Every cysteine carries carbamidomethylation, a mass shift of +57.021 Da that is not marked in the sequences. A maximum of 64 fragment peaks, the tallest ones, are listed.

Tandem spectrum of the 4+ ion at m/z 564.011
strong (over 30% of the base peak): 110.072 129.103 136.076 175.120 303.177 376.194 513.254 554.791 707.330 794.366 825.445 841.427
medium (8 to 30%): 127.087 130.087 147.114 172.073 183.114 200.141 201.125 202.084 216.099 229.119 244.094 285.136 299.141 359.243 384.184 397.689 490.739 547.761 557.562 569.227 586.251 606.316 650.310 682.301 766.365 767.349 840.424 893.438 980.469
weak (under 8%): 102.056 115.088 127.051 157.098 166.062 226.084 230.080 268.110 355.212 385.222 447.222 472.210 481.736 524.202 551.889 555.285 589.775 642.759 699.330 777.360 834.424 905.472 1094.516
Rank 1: LDNENISNGTTNSVSGHHSNR (prob. 99%)
Modified residues: none | Elemental formula: C88H141N33O37 | Calculated monoisotopic mass: 2252.0166 Da | Cleavages seen: 13 of 20 | Source protein: Ergothioneine biosynthesis protein 1 (egt-1, Q7RX33) | Protein's organism: Neurospora crassa | Residues the ladder does not order: L1-D2, N3-E4, S7-T11, S19-N20
Fragment matches: 110.072 is imm H, 794.366 is y7, 175.120 is y1, 513.254 is y4, 376.194 is y3, 707.330 is y6, 893.438 is y8, 586.251 is b5, 244.094 is internal-NE, 490.739 is y9++, 201.125 is a2, 397.689 is y7++, 216.099 is internal-TN, 980.469 is y9, 172.073 is internal-NG, 547.761 is y10++, 569.227 is b5-NH3, 682.301 is b6-NH3, 229.119 is b2, 650.310 is y5, 202.084 is internal-SN, 230.080 is internal-DN, 226.084 is internal-NE-H2O, 1094.516 is y10, 102.056 is imm E, 447.222 is y8++, 472.210 is b4, 481.736 is y9-H2O++, 699.330 is b6, 589.775 is y11-NH3++

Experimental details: Sample source (organism): Neurospora crassa. Sample details: strain: FGSC 2489; genotype: wild type; medium: Vogel's salts, pre-grown on 2% sucrose; treatment: D-galacturonic acid + L-rhamnose; dose: 1 mM each; time: 2 minute. Proteins were proteolysed with trypsin. Acquired on Q Exactive.